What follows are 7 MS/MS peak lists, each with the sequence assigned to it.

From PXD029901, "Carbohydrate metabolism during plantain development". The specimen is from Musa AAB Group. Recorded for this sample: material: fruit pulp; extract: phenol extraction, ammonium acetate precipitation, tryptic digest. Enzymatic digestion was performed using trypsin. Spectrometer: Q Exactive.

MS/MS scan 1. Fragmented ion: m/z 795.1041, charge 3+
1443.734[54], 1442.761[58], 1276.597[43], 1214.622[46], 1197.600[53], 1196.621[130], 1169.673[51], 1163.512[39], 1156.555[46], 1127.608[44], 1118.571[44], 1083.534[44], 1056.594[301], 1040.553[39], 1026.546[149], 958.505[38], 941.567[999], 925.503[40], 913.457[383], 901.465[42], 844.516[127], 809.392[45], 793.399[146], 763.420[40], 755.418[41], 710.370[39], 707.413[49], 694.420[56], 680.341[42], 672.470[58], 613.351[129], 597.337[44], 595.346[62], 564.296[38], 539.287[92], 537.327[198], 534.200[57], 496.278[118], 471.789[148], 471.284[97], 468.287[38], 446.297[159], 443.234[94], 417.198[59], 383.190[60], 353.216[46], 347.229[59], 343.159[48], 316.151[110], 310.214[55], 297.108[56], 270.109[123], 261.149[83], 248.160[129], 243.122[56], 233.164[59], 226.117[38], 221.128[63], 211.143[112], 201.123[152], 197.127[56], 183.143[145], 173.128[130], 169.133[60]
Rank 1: KLEELGNELTSLDPGDLIVVTK (99%)
Peaks accounted for: 173.128 internal SL-28 | 201.123 internal SL | 248.160 y2 | 270.109 internal DPG | 316.151 internal SLD | 347.229 y3 | 353.216 b3-18 | 383.190 internal LDPG | 417.198 internal TSLD | 446.297 y4 | 471.284 y9^2 | 496.278 internal PGDLI | 564.296 b10^2 | 595.346 b5-18 | 613.351 b5 | 672.470 y6 | 844.516 y8 | 913.457 b8 | 941.567 y9 | 1026.546 b9 | 1056.594 y10 | 1127.608 b10 | 1169.673 y11 | 1196.621 b11-18 | 1197.600 b11-17 | 1214.622 b11 | 1442.761 b13

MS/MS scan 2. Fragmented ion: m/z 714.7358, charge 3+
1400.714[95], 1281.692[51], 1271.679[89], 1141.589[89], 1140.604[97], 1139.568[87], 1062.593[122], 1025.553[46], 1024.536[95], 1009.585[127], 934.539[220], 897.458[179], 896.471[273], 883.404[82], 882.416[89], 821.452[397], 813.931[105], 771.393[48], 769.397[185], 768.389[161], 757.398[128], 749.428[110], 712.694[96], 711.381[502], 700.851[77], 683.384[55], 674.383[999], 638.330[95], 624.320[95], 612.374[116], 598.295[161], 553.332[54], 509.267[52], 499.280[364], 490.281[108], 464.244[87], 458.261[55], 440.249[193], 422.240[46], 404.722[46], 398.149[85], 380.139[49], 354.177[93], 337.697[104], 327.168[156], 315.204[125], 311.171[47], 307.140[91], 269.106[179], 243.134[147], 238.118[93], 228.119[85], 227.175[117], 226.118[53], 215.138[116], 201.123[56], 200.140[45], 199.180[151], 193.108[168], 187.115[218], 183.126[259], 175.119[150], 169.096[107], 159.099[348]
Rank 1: SVASIILGGGPGAQLFPLTSTR (90%)
Peaks accounted for: 169.096 b2-18 | 175.119 y1 | 226.118 internal PGA | 327.168 b4-18 | 337.697 y6^2 | 354.177 internal PGAQ | 440.249 b5-18 | 458.261 b5 | 464.244 y4 | 553.332 b6-18 | 674.383 y6 | 821.452 y7 | 934.539 y8 | 1062.593 y9

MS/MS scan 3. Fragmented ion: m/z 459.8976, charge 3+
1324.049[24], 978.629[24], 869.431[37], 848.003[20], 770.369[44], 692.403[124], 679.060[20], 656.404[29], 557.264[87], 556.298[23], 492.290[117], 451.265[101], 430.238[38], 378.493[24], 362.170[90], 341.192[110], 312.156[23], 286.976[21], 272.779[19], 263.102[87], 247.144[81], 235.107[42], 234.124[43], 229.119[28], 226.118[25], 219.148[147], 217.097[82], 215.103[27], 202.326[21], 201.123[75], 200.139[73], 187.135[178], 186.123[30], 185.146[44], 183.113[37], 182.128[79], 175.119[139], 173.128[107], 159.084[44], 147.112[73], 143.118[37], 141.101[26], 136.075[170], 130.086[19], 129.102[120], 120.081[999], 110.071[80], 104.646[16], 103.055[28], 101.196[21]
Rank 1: FDVFVNVTDHGK (99%)
Peaks accounted for: 110.071 immonium H | 120.081 immonium F | 129.102 y1-18 | 130.086 y1-17 | 147.112 y1 | 173.128 internal VT-28 | 183.113 internal VT-18 | 186.123 y2-18 | 201.123 internal VT | 215.103 internal DV | 219.148 internal VF-28 | 235.107 a2 | 247.144 internal VF | 263.102 b2 | 341.192 y3 | 362.170 b3 | 557.264 y5 | 770.369 y7

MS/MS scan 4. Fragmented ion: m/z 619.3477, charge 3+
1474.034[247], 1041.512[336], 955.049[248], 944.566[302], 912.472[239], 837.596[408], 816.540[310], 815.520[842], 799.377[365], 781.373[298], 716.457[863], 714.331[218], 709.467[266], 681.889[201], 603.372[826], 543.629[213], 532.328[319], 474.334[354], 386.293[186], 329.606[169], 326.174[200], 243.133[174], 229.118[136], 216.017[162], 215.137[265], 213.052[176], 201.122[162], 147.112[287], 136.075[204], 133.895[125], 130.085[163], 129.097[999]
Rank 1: LKDPDTELEVLETLLK (90%)
Peaks accounted for: 130.085 y1-17 | 147.112 y1 | 201.122 internal EV-28 | 215.137 internal TL | 229.118 internal EV | 243.133 internal EL | 474.334 y4 | 603.372 y5 | 716.457 y6 | 781.373 b7-18 | 799.377 b7 | 815.520 y7 | 912.472 b8 | 944.566 y8 | 1041.512 b9

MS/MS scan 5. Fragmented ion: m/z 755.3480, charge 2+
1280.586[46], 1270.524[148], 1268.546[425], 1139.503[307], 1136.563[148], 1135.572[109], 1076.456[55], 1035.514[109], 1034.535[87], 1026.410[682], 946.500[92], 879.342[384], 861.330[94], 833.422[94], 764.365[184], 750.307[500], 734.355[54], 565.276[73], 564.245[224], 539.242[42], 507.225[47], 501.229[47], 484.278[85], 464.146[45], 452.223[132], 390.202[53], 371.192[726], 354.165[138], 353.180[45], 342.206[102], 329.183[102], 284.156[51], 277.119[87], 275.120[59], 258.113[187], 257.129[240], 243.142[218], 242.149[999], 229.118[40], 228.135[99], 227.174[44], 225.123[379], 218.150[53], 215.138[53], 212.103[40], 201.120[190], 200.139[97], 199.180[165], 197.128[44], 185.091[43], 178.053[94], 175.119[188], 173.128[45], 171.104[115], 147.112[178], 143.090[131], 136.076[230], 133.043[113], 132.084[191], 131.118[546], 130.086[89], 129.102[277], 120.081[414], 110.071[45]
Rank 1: LQELFEGEGC[Carbamidomethyl]EAK (99%)
Peaks accounted for: 120.081 immonium F | 129.102 y1-18 | 130.086 y1-17 | 133.043 immonium C(cam) | 147.112 y1 | 200.139 y2-18 | 201.120 y2-17 | 218.150 y2 | 225.123 b2-17 | 242.149 b2 | 277.119 internal FE | 329.183 y3-18 | 353.180 b3-18 | 354.165 b3-17 | 371.192 b3 | 390.202 internal ELF | 484.278 b4 | 507.225 y4 | 564.245 y5 | 750.307 y7 | 879.342 y8 | 1026.410 y9 | 1139.503 y10 | 1268.546 y11

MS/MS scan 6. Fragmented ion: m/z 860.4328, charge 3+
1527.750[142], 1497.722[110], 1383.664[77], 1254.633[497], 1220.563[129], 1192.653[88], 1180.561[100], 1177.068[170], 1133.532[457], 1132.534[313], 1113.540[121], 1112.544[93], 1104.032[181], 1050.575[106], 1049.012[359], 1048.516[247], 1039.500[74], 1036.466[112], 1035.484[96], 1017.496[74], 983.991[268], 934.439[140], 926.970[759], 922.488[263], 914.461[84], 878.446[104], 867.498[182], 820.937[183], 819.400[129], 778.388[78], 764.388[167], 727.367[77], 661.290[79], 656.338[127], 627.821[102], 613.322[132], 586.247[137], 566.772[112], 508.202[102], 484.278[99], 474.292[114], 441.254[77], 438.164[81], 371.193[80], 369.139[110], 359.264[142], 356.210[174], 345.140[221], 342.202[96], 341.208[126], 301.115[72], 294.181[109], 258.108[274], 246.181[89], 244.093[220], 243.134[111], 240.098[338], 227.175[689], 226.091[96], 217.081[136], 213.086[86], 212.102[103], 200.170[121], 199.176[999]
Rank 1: LLEQENPDLGYDAAKGEYVDLVK (99%)
Peaks accounted for: 227.175 b2 | 246.181 y2 | 258.108 internal DAA | 359.264 y3 | 371.193 internal LEQ | 474.292 y4 | 484.278 b4 | 613.322 b5 | 727.367 b6 | 764.388 y14^2 | 820.937 y15^2 | 878.446 y16^2 | 922.488 y8 | 926.970 y17^2 | 983.991 y18^2 | 1035.484 b9-17 | 1039.500 y19-18^2 | 1048.516 y19^2 | 1049.012 y19^2 M+1 | 1050.575 y9 | 1104.032 y20-17^2 | 1112.544 y20^2 | 1177.068 y21^2 | 1192.653 y11 | 1527.750 y14

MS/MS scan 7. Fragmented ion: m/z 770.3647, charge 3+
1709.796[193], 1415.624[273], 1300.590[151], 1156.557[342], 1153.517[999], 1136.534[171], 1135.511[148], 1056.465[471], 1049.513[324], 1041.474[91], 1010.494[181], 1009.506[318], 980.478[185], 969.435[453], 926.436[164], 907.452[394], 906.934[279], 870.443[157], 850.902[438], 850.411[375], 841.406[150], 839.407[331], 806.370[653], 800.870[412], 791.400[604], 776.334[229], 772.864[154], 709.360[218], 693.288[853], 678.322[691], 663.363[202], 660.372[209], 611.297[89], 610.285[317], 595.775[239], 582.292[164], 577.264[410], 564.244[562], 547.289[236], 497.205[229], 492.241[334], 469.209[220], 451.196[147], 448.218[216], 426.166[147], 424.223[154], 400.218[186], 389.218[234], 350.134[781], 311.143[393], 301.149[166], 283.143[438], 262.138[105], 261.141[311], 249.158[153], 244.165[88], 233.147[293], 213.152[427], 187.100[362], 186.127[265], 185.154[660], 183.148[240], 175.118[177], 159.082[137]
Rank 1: ADYFLVGKDFPSYLEC[Carbamidomethyl]QEK (99%)
Peaks accounted for: 301.149 internal GKD | 350.134 b3 | 400.218 internal VGKD | 424.223 internal YFL | 426.166 internal DYF | 448.218 internal GKDF | 469.209 a4 | 497.205 b4 | 564.244 y4 | 577.264 y9^2 | 582.292 a5 | 610.285 b5 | 693.288 y5 | 709.360 b6 | 800.870 y13^2 | 806.370 y6 | 841.406 y14-18^2 | 850.411 y14^2 | 906.934 y15^2 | 969.435 y7 | 980.478 y16^2 | 1009.506 b9 | 1056.465 y8 | 1135.511 y9-18 | 1153.517 y9 | 1156.557 b10 | 1300.590 y10 | 1415.624 y11
Probable co-eluting peptide: LVPYKPDYLDESVLWTESR (3+, m/z 770.73): 175.118 y1 | 492.241 y4 | 678.322 y5 | 791.400 y6 | 1709.796 y14